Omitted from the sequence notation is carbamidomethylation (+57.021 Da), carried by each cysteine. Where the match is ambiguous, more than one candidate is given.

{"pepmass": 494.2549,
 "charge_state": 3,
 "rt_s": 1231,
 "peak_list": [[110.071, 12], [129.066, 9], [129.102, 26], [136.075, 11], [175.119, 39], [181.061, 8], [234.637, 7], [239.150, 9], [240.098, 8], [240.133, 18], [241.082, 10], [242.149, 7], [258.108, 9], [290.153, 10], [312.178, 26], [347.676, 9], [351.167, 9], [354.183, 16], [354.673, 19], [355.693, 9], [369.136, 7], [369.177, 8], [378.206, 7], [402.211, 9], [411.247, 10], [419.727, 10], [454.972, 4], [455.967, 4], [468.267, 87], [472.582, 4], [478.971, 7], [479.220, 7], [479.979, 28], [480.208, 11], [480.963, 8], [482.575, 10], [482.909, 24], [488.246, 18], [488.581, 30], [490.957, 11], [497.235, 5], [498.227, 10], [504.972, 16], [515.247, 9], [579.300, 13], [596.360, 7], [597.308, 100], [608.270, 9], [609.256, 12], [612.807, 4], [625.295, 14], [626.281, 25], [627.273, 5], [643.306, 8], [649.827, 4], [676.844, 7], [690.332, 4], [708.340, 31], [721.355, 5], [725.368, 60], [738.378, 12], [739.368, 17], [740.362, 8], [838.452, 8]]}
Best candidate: QKEEQLQEGVHR
Conf.: very strong
PTMs: none | Chemical formula: C61H101N21O22 | Cleavages seen: 10 of 11 | Observed mass: 1479.743 Da | Order not fixed by the main ion series: none
Interpreted peaks: y1 175.119 | y2 312.178 | y3 411.247 | y4 468.267 | y4²⁺ 234.637 | y5 597.308 | y6 725.368 | y7 838.452 | y7²⁺ 419.727 | y10²⁺ 612.807 | y11²⁺ 676.844 | b4 515.247 | b5 643.306 | y5-H2O 579.300 | y5-H2O²⁺ 290.153 | y6-NH3 708.340 | y6-H2O²⁺ 354.183 | y6-NH3²⁺ 354.673 | b2-H2O 239.150 | b2-NH3 240.133 | b3-NH3 369.177 | b4-H2O 497.235 | b4-NH3 498.227 | b5-H2O 625.295 | b5-NH3 626.281 | b6-H2O 738.378 | b6-NH3 739.368 | precursor-H2O³⁺ 488.246 | precursor-NH3³⁺ 488.581 | EQ-H2O internal 240.098 | QL internal 242.149 | EQ internal 258.108 | imm. H 110.071

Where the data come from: The sample was taken from Homo sapiens. MS2 fragmentation method: HCD.